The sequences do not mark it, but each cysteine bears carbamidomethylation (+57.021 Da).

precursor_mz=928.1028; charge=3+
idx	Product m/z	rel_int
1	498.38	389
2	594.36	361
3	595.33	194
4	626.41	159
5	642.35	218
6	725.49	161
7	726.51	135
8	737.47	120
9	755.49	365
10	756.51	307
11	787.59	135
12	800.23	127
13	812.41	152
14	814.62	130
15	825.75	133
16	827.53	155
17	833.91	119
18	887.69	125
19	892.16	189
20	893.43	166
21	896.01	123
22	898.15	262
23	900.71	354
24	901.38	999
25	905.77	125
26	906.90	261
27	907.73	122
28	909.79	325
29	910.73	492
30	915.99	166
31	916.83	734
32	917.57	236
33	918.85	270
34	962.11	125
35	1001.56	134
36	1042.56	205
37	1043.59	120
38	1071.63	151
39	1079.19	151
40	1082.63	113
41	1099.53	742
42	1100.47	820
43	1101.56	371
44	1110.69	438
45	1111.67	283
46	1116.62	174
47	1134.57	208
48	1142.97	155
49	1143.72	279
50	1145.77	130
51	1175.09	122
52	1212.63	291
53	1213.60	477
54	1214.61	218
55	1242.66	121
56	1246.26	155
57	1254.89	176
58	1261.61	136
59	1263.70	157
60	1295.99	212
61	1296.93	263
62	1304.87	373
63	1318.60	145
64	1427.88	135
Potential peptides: {"QFCGPARPFVMDIM[Oxidation]DNNM[Oxidation]QPLIR": "fair, 75%", "QFCGPARPFVM[Oxidation]DIMDNNM[Oxidation]QPLIR": "speculative, 10%"}
Observed mass: 2781.287 Da
Identified fragments under the best match:
- y4, 498.38
- y5, 626.41
- y6-H2O, 755.49
- b14²⁺, 833.91
- y8, 1001.56
- b18²⁺, 1079.19
- y9, 1116.62
- b19²⁺, 1142.97
- y19²⁺, 1145.77
- y10, 1263.70
- b22²⁺, 1304.87

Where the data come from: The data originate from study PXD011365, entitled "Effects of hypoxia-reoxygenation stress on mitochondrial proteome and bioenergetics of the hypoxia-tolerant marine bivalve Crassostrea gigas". The material is from Magallana gigas. Sample conditions: material: gill mitochondria; extract: phosphoprotein-enriched mitochondrial proteins. Proteolysis was carried out with trypsin. The fragment scans are low resolution (about ±0.5 m/z).